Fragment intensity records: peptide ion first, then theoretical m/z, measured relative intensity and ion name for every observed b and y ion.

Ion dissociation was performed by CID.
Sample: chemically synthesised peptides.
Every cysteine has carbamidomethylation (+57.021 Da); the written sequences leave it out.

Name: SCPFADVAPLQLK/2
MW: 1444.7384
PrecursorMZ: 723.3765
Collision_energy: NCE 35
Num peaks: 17
248.070 5 b2
492.191 2 b4
563.228 5 b5
598.392 26 y5
599.845 100 y11++
669.429 17 y6
678.255 3 b6
679.860 1 y12++
768.498 6 y7
777.324 7 b7
848.361 15 b8
883.525 12 y8
954.562 8 y9
1101.630 1 y10
1186.556 2 b11
1198.683 26 y11
1299.640 1 b12

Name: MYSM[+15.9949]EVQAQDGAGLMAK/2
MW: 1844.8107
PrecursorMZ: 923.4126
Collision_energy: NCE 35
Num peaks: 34
295.111 1 b2
349.190 14 y3
382.143 2 b3
462.274 4 y4
519.296 29 y5
529.179 4 b4
545.271 2 y11++
590.333 8 y6
594.806 2 y12++
647.354 31 y7
658.221 11 b5
659.327 2 y13++
732.845 5 y14++
757.290 37 b6
762.381 42 y8
776.361 40 y15++
857.892 8 y16++
885.348 31 b7
890.440 66 y9
956.385 18 b8
961.477 78 y10
1084.444 18 b9
1089.536 100 y11
1188.604 39 y12
1199.471 22 b10
1256.492 4 b11
1317.647 18 y13
1327.529 17 b12
1384.551 5 b13
1464.682 4 y14
1497.635 21 b14
1551.714 7 y15
1628.675 17 b15
1699.712 12 b16

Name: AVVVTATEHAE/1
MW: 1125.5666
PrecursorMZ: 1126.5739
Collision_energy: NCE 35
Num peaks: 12
356.156 6 y3
485.199 4 y4
541.334 3 b6
586.247 9 y5
642.382 3 b7
657.284 8 y6
758.332 11 y7
771.425 6 b8
857.400 10 y8
908.484 59 b9
956.468 5 y9
979.521 100 b10

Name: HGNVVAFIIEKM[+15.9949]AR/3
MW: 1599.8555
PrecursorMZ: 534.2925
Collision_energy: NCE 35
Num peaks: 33
175.119 6 y1
195.088 11 b2
246.156 3 y2
254.137 6 b5++
261.147 11 y4++
289.656 6 b6++
309.131 6 b3
325.668 6 y5++
363.190 14 b7++
382.210 23 y6++
393.191 20 y3
408.199 14 b4
419.732 11 b8++
438.752 23 y7++
476.274 17 b9++
507.267 29 b5
521.286 34 y4
578.305 46 b6
597.339 17 y10++
646.873 23 y11++
650.329 83 y5
678.361 6 b12++
703.895 40 y12++
713.879 9 b13++
725.373 71 b7
732.406 100 y13++
763.413 60 y6
838.457 46 b8
876.497 11 y7
951.541 9 b9
1023.566 3 y8
1080.584 9 b10
1094.603 3 y9

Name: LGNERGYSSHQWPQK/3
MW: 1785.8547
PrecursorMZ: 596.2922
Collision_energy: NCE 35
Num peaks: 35
275.171 4 y2
285.156 3 b3
343.685 3 y5++
372.224 37 y3
395.696 6 b7++
412.214 22 y6++
414.198 5 b4
439.212 5 b8++
455.730 6 y7++
482.728 5 b9++
499.246 9 y8++
551.257 51 b10++
558.303 56 y4
570.299 11 b5
580.778 15 y9++
609.289 6 y10++
615.286 89 b11++
627.321 4 b6
686.362 54 y5
687.339 22 y11++
708.326 94 b12++
751.860 5 y12++
756.853 22 b13++
790.384 14 b7
808.882 11 y13++
820.882 100 b14++
823.421 15 y6
837.393 46 y14++
877.416 10 b8
910.453 6 y7
964.448 22 b9
997.485 4 y8
1101.507 8 b10
1229.566 6 b11
1415.645 3 b12

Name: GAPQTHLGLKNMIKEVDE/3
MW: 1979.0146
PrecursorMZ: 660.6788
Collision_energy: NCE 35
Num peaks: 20
263.087 5 y2
438.240 10 b9++
553.282 5 y9++
559.309 5 b11++
624.830 10 b12++
638.334 10 y11++
681.372 10 b13++
694.876 5 y12++
732.377 14 y6
745.419 10 b14++
763.406 5 y13++
809.940 5 b15++
813.930 33 y14++
859.475 29 b16++
863.418 5 y7
875.473 10 b9
877.959 10 y15++
916.988 100 b17++
926.485 62 y16++
977.461 14 y8

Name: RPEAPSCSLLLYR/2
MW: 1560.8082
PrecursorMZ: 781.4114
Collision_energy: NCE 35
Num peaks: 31
254.161 21 b2
319.666 2 b6++
338.182 9 y2
383.204 38 b3
399.682 2 b7++
443.198 2 b8++
451.266 7 y3
454.241 14 b4
499.740 17 b9++
554.795 5 y9++
556.282 24 b10++
564.350 7 y4
590.313 6 y10++
612.824 10 b11++
638.326 7 b6
677.434 11 y5
694.356 6 b12++
703.361 14 y12++
764.466 33 y6
798.356 4 b7
885.388 16 b8
924.497 6 y7
998.472 37 b9
1011.529 5 y8
1108.582 59 y9
1111.556 49 b10
1179.619 100 y10
1224.641 44 b11
1308.662 46 y11
1387.704 46 b12
1405.714 83 y12

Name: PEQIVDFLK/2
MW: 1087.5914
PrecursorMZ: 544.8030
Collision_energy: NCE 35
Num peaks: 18
227.103 37 b2
260.197 4 y2
261.650 7 y4++
355.161 42 b3
367.726 2 y6++
407.265 43 y3
431.755 5 y7++
468.245 20 b4
496.277 2 y8++
522.292 33 y4
567.314 10 b5
621.361 49 y5
682.341 31 b6
734.445 58 y6
829.409 11 b7
862.503 100 y7
942.493 10 b8
991.546 24 y8

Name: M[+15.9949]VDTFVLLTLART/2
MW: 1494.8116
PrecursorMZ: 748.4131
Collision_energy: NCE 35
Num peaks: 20
276.167 2 y2
347.204 4 y3
362.138 1 b3
460.288 7 y4
463.186 2 b4
561.336 13 y5
610.254 2 b5
674.420 9 y6
688.884 100 b12++
709.323 6 b6
787.504 9 y7
822.407 6 b7
886.572 6 y8
935.491 11 b8
1033.641 3 y9
1036.538 6 b9
1134.688 2 y10
1149.622 2 b10
1220.660 4 b11
1249.715 3 y11

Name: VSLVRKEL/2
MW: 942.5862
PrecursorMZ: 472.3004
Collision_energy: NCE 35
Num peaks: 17
187.108 8 b2
261.145 1 y2
300.192 3 b3
322.708 5 y5++
342.232 2 b6++
379.250 43 y6++
389.239 6 y3
399.260 3 b4
406.753 77 b7++
422.766 100 y7++
545.341 15 y4
555.361 6 b5
644.409 32 y5
683.456 18 b6
757.493 27 y6
812.499 3 b7
844.525 15 y7

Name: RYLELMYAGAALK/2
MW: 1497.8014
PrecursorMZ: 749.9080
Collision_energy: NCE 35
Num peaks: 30
260.197 15 y2
331.234 14 y3
402.271 6 y4
403.715 2 b6++
433.256 4 b3
459.293 17 y5
469.262 2 y9++
485.247 10 b7++
520.765 17 b8++
530.330 15 y6
549.276 56 b9++
562.298 32 b4
584.795 21 b10++
620.313 8 b11++
671.857 1 y12++
675.382 14 b5
676.855 7 b12++
693.393 18 y7
806.423 38 b6
824.433 10 y8
937.518 21 y9
969.486 34 b7
1040.523 31 b8
1066.560 5 y10
1097.545 27 b9
1168.582 38 b10
1179.644 5 y11
1239.619 100 b11
1342.708 8 y12
1352.703 66 b12

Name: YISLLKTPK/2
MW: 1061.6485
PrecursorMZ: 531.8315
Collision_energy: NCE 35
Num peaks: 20
244.166 6 y2
277.155 15 b2
293.700 7 y5++
345.213 19 y3
359.729 2 b6++
364.187 7 b3
393.758 29 y7++
410.252 2 b7++
450.300 7 y8++
458.779 1 b8++
473.308 11 y4
477.271 6 b4
586.392 23 y5
590.355 8 b5
699.476 11 y6
718.450 9 b6
786.508 100 y7
819.497 9 b7
899.592 3 y8
916.550 4 b8

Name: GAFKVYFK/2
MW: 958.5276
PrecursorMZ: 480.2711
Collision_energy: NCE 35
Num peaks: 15
147.113 8 y1
276.134 24 b3
294.181 18 y2
342.708 4 y5++
404.229 5 b4
407.218 4 b7++
416.242 100 y6++
451.760 15 y7++
457.245 29 y3
503.298 16 b5
556.313 62 y4
666.361 28 b6
684.408 39 y5
813.429 42 b7
831.476 31 y6

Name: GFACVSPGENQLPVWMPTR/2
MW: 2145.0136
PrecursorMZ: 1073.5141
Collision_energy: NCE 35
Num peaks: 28
373.219 19 y3
504.260 21 y4
535.233 6 b5
622.265 12 b6
690.339 21 y5
762.885 12 y13++
776.340 1 b8
789.408 3 y6
806.401 11 y14++
855.935 1 y15++
886.460 100 y7
905.382 6 b9
971.469 5 y17++
999.544 13 y8
1019.425 4 b10
1127.603 5 y9
1147.484 11 b11
1241.646 11 y10
1260.568 46 b12
1370.688 2 y11
1427.710 5 y12
1456.689 13 b14
1524.763 78 y13
1611.795 37 y14
1642.768 18 b15
1710.863 4 y15
1773.809 23 b16
1971.909 1 b18